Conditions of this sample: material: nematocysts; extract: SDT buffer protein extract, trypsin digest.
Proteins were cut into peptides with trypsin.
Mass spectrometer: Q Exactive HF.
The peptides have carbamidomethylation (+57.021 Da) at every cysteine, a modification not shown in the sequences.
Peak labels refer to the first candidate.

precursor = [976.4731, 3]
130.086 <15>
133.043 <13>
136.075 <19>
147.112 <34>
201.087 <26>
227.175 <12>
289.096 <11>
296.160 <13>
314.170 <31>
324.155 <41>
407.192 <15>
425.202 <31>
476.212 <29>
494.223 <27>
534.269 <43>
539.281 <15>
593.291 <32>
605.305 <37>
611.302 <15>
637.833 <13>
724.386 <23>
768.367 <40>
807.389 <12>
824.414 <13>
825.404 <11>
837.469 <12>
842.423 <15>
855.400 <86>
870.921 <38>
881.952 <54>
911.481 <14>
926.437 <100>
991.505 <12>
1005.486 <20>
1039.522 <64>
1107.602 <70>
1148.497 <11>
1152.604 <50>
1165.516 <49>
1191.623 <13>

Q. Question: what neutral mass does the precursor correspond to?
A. Neutral mass = 3 × (m/z − 1.00728) = 2926.397 Da.

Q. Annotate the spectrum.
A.
m/z 147.112: y1 +K
m/z 534.269: y4 +CQV
m/z 605.305: y5 +A
m/z 768.367: y6 +Y
m/z 855.400: y7 +S
m/z 926.437: y8 +A
m/z 1039.522: y9 +L
m/z 1152.604: y10 +L
m/z 881.952: y16 2+
m/z 201.087: b2 +EA
m/z 314.170: b3 +I
m/z 842.423: b8
m/z 1005.486: b9 +Y
m/z 1165.516: b10 +C
m/z 130.086: y1-NH3
m/z 296.160: b3-H2O
m/z 824.414: b8-H2O
m/z 825.404: b8-NH3
m/z 1148.497: b10-NH3
m/z 227.175: int. IL
m/z 289.096: int. CQ
m/z 324.155: int. PPE
m/z 425.202: int. PPET
m/z 611.302: int. PPETSV
m/z 133.043: imm. C(cam)
m/z 136.075: imm. Y

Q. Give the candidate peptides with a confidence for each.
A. EAILNDSVYCPPETSVLLASYACQVK, confident